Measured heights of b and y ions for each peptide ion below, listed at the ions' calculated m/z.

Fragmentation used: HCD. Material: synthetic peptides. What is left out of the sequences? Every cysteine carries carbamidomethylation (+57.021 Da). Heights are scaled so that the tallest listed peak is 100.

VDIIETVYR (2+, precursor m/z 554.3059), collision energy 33
175.119:22 [y1]
215.103:31 [b2]
328.187:22 [b3]
338.182:8 [y2]
437.251:6 [y3]
538.298:38 [y4]
667.341:100 [y5]
780.425:86 [y6]
893.509:36 [y7]
1008.536:34 [y8]

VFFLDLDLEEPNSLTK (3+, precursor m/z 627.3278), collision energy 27
147.113:5 [y1]
247.144:50 [b2]
330.190:31 [y6²⁺]
394.213:24 [b3]
448.277:5 [y4]
507.297:11 [b4]
515.774:6 [y9²⁺]
562.320:5 [y5]
622.324:24 [b5]
659.372:100 [y6]
735.408:23 [b6]
743.885:4 [y13²⁺]
788.415:48 [y7]
817.420:14 [y14²⁺]
850.435:61 [b7]
917.457:54 [y8]
963.519:19 [b8]
1030.542:16 [y9]
1092.561:16 [b9]
1145.568:18 [y10]
1258.652:5 [y11]
1373.679:10 [y12]

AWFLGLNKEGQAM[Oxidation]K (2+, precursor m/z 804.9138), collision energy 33
147.113:6 [y1]
258.124:100 [b2]
294.148:11 [y2]
365.185:7 [y3]
405.192:42 [b3]
518.276:3 [b4]
530.285:2 [b9²⁺]
546.279:10 [y10²⁺]
550.265:12 [y5]
575.298:6 [b5]
602.821:13 [y11²⁺]
676.356:19 [y12²⁺]
679.308:8 [y6]
688.382:4 [b6]
769.395:4 [y13²⁺]
807.403:8 [y7]
921.446:14 [y8]
1034.530:8 [y9]
1059.562:4 [b9]
1091.551:33 [y10]
1116.584:2 [b10]
1204.635:13 [y11]
1244.642:2 [b11]
1315.679:2 [b12]
1351.704:9 [y12]

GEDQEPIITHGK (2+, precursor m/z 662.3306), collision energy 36
147.113:1 [y1]
187.071:39 [b2]
204.134:17 [y2]
302.098:18 [b3]
341.193:48 [y3]
383.235:7 [y7²⁺]
430.157:5 [b4]
442.241:50 [y4]
555.325:29 [y5]
559.199:7 [b5]
668.409:7 [y6]
765.462:100 [y7]
769.336:1 [b7]
894.504:12 [y8]
1022.563:1 [y9]
1137.590:5 [y10]

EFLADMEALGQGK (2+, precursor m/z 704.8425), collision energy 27
147.113:7 [y1]
204.134:14 [y2]
277.118:57 [b2]
332.193:13 [y3]
389.214:37 [y4]
390.202:20 [b3]
461.239:5 [b4]
502.298:19 [y5]
510.245:1 [y10²⁺]
566.787:5 [y11²⁺]
573.336:33 [y6]
576.266:3 [b5]
702.378:28 [y7]
707.307:2 [b6]
833.419:40 [y8]
907.387:2 [b8]
948.445:83 [y9]
1019.483:100 [y10]
1020.471:13 [b9]
1132.567:44 [y11]

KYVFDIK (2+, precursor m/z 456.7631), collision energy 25
147.113:28 [y1]
260.197:100 [y2]
292.166:6 [b2]
375.224:9 [y3]
391.234:6 [b3]
522.292:12 [y4]
538.302:4 [b4]
621.361:29 [y5]
653.329:58 [b5]
766.413:12 [b6]
784.424:58 [y6]

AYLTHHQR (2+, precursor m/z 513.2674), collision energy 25
175.119:24 [y1]
235.108:63 [b2]
289.151:20 [y4²⁺]
303.178:29 [y2]
339.675:38 [y5²⁺]
348.192:21 [b3]
396.217:100 [y6²⁺]
440.236:59 [y3]
449.239:8 [b4]
477.749:51 [y7²⁺]
577.295:50 [y4]
586.298:15 [b5]
678.343:93 [y5]
723.357:20 [b6]
791.427:59 [y6]
851.416:13 [b7]

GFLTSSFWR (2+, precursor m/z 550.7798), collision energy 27
175.119:6 [y1]
205.097:41 [b2]
318.181:20 [b3]
361.198:4 [y2]
392.193:1 [y6²⁺]
419.229:11 [b4]
448.735:9 [y7²⁺]
506.261:1 [b5]
508.267:8 [y3]
595.299:18 [y4]
682.331:60 [y5]
783.378:100 [y6]
896.462:42 [y7]

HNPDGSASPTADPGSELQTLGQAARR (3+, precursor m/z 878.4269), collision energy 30
175.119:2 [y1]
252.109:66 [b2]
464.189:2 [b4]
557.328:2 [y10²⁺]
679.279:2 [b7]
742.402:100 [y14²⁺]
766.311:2 [b8]
799.916:1 [y15²⁺]
934.485:11 [y18²⁺]
978.001:6 [y19²⁺]
1013.519:4 [y20²⁺]
1057.035:2 [y21²⁺]
1085.546:14 [y22²⁺]
1143.059:2 [y23²⁺]
1150.476:8 [b12]
1191.586:52 [y24²⁺]
1248.607:5 [y25²⁺]
1483.798:9 [y14]

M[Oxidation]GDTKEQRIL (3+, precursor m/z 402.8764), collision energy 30
132.102:28 [y1]
205.064:6 [b2]
245.186:7 [y2]
320.091:5 [b3]
393.745:39 [y6²⁺]
401.287:29 [y3]
444.269:76 [y7²⁺]
501.783:18 [y8²⁺]
529.346:80 [y4]
658.388:100 [y5]
786.483:9 [y6]
887.531:3 [y7]